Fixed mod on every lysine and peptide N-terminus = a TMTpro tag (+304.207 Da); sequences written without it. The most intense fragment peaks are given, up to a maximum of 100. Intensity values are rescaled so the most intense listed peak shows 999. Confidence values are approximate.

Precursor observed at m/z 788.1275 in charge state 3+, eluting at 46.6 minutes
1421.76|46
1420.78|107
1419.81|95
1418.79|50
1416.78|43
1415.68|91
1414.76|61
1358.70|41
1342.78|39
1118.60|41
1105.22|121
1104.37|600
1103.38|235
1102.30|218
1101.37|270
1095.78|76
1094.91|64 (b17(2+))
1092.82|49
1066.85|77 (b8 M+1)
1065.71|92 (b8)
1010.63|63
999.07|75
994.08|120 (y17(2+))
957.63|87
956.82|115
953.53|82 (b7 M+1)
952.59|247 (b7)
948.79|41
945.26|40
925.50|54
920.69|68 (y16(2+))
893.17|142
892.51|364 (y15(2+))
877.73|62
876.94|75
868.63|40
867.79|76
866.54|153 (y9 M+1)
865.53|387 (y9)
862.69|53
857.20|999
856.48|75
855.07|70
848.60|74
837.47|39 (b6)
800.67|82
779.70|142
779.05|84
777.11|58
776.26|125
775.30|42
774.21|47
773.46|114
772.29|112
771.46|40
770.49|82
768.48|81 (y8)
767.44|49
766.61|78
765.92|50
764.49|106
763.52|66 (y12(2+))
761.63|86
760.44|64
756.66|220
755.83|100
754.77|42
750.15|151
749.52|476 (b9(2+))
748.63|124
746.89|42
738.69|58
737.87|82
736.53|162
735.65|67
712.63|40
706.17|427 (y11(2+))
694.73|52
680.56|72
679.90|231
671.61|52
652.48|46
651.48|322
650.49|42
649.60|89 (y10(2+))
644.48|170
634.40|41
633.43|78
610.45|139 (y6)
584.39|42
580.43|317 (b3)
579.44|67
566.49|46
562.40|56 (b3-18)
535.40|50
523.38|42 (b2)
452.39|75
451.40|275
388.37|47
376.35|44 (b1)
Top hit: AFGSGIDIKPGTPPIAGR, probability 99%
Formula: C95[13C]14H178N24[15N]4O29
Error: -2.5 ppm
Intensity explained: 29%
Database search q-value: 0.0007
Protein match: Protein PRRC2C (PRRC2C, Q9Y520)

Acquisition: Organism(s): Homo sapiens. Conditions of this sample: strain: HEK293T; material: cultured cells; extract: AHA-labelled newly synthesized proteins, streptavidin enrichment. The sample was digested using trypsin. The mass spectrometer used was Orbitrap Fusion Lumos, with CID as the fragmentation method. Fragment masses are of low resolution, good to about 0.5 m/z.